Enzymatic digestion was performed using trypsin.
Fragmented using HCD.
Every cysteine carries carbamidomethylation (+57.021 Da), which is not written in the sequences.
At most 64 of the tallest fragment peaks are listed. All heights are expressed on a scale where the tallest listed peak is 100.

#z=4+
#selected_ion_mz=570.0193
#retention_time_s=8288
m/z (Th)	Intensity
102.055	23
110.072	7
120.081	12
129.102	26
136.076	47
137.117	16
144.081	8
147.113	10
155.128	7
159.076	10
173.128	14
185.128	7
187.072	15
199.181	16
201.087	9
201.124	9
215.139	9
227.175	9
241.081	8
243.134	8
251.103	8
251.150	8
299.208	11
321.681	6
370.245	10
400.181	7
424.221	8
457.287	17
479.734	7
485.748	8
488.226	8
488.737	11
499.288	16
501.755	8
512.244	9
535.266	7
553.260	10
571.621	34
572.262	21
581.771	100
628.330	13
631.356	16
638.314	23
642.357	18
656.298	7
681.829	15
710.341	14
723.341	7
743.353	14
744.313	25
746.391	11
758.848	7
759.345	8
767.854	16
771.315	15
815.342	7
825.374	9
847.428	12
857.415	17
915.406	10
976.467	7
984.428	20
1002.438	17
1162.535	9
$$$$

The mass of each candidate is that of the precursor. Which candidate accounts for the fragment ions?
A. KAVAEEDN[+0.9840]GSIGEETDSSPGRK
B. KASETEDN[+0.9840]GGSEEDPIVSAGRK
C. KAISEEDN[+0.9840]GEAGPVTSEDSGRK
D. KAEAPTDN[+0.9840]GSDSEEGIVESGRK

KAVAEEDN[+0.9840]GSIGEETDSSPGRK, labeled A.

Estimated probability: 0.99
Fragment annotation: E immonium = 102.06, y1-H2O = 129.10, y1 = 147.11, int(GE-CO) = 159.08, int(SI-CO) = 173.13, int(GE) = 187.07, int(AE) = 201.09, int(SI) = 201.12, b3 = 299.21, b4 = 370.25, y8 2+ = 424.22, y4 = 457.29, y9-H2O 2+ = 479.73, y9 2+ = 488.74, b5 = 499.29, y10 2+ = 553.26, y11 2+ = 581.77, b6 = 628.33, y6 = 631.36, y12 2+ = 638.31, y13 2+ = 681.83, y14 2+ = 710.34, b7 = 743.35, y15-H2O 2+ = 758.85, y15-NH3 2+ = 759.35, y15 2+ = 767.85, b16-NH3 2+ = 815.34, y16 2+ = 825.37, y8 = 847.43, b9 = 915.41, y9 = 976.47, b10-H2O = 984.43, b10 = 1002.44, y11 = 1162.54